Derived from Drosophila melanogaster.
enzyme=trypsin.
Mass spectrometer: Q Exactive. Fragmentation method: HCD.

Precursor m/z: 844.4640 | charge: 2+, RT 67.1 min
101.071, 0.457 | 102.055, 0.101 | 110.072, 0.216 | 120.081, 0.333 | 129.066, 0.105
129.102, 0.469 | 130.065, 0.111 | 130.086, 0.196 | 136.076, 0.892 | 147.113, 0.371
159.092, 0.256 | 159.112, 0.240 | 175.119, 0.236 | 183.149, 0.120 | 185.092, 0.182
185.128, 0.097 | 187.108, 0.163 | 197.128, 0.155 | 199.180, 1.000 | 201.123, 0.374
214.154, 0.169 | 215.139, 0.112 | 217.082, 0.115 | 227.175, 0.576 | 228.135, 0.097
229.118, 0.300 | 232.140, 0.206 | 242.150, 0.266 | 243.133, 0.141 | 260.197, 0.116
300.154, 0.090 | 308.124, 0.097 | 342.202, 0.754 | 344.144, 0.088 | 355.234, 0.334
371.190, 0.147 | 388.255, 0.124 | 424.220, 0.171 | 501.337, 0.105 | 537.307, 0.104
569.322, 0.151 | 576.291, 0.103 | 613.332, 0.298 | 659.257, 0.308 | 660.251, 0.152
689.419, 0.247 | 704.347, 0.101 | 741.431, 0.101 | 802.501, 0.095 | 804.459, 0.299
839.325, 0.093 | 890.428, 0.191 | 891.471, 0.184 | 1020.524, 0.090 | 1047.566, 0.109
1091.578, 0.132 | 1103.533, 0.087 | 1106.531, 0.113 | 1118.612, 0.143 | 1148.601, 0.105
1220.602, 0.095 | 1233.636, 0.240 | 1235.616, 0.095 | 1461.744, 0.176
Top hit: IIDIDSNDISTLQIK, 0.90
Formula: C73H126N18O27; Theoretical neutral mass: 1686.9040 Da; Precursor mass error: +5.6 ppm; Matched intensity: 40%; Species: Drosophila melanogaster; Precursor neutral mass: 1686.913 Da
Assignments: 147.113 y1 | 260.197 y2 | 388.255 y3 | 501.337 y4 | 689.419 y6 | 802.501 y7 | 1118.612 y10 | 1233.636 y11 | 1461.744 y13 | 227.175 b2 | 342.202 b3 | 129.102 y1-H2O | 130.086 y1-NH3 | 199.180 a2 | 344.144 DID internal | 355.234 LQI internal | 101.071 immonium Q